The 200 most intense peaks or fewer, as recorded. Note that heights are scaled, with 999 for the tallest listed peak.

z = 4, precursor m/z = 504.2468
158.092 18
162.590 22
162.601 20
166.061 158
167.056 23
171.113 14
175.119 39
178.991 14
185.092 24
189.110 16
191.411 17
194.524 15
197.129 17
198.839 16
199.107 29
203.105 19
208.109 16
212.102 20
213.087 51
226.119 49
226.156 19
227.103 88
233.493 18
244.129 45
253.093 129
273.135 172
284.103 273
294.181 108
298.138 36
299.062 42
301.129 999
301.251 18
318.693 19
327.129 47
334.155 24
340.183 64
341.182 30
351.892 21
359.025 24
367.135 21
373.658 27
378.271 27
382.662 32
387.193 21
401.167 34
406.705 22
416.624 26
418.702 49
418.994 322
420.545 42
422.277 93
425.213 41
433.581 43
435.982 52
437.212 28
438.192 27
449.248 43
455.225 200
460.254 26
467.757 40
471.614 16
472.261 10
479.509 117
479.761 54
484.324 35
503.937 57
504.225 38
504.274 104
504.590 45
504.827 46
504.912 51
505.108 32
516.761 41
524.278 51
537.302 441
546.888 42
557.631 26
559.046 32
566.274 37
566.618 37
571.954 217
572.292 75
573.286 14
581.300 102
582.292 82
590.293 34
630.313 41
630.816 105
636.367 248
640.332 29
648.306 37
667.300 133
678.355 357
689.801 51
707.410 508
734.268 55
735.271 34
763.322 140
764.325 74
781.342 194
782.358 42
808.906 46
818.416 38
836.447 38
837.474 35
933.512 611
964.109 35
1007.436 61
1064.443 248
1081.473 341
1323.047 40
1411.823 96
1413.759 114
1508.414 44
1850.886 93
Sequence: YHPDKNPDNPEAVDKFK (almost certain)
Formula: C90H132N24O29
Theoretical neutral mass: 2012.9592 Da
Matched intensity: 54%
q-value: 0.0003
Measured neutral mass: 2012.958 Da
Assignments:
- b2, 301.13
- y8, 933.51
- y6, 707.41
- y4, 537.30
- b9, 1081.47
- y5, 636.37
- b9-NH3, 1064.44
- y15^3+, 571.95
- int PDKN, 455.23
- a2, 273.14
- int PDKNPD, 667.30
- y2, 294.18
- y3, 422.28
- y16, 1850.89
- int PE, 227.10
- y15^3+ isotope, 572.29
- int PD, 213.09
- y9^2+, 524.28
- b12^2+, 689.80
- int NPD, 327.13
- y14^2+, 808.91
- int DK, 244.13
- y11^3+, 420.55
- y11^2+, 630.31
- y7, 836.45
- int PEA, 298.14
- int PDK, 341.18
- int PE-CO, 199.11
- int PEAVDK, 640.33
- int PD-CO, 185.09
- int NP, 212.10
- y5^2+, 318.69
- int AV, 171.11
- y10-NH3^2+, 573.29

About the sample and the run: Organism of origin: Carassius carassius. The protease used was trypsin. The mass spectrometer was Q Exactive.